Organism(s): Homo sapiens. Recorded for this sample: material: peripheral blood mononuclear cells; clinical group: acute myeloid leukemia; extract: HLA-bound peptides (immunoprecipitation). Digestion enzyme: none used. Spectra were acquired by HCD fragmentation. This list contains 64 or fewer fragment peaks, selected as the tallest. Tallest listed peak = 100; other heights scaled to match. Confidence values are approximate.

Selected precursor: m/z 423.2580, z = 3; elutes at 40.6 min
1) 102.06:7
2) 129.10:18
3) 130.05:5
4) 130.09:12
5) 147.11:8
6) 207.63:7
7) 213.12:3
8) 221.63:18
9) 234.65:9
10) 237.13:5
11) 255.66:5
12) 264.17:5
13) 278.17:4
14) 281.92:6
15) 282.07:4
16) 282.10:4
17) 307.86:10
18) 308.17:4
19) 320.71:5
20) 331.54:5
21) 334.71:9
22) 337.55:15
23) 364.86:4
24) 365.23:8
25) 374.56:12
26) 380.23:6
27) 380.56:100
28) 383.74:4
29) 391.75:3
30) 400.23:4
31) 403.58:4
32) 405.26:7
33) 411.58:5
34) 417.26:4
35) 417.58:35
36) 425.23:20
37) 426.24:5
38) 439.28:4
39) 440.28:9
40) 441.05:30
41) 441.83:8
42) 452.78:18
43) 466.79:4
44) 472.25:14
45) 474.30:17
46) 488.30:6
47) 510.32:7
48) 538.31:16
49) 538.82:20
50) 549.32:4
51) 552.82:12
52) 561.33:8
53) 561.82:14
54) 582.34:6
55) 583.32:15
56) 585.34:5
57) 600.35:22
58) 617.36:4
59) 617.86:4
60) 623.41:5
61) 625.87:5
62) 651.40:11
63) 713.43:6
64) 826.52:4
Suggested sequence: [+42.0106]-SRRLLPRAEK
Estimated confidence: 99%
Molecular formula: C54H98N20O15; Precursor error: +0.1 ppm; Explained intensity: 40%; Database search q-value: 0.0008; From protein: Heterogeneous nuclear ribonucleoprotein L (HNRNPL, P14866); Order not shown by the fragments: P6-E9
Fragment annotation: 102.06 a1, 129.10 y1-H2O, 130.05 b1, 130.09 y1-NH3, 147.11 y1, 213.12 b3-NH3++, 221.63 b3++, 278.17 b4++, 334.71 b5++, 417.26 precursor-H2O+++, 417.58 precursor-NH3+++, 425.23 b3-NH3, 452.78 b7-NH3++, 488.30 b8-NH3++, 538.31 b4-NH3, 552.82 b9-NH3++, 561.33 b9++, 582.34 y5-H2O, 583.32 y5-NH3, 600.35 y5, 651.40 b5-NH3, 713.43 y6, 826.52 y7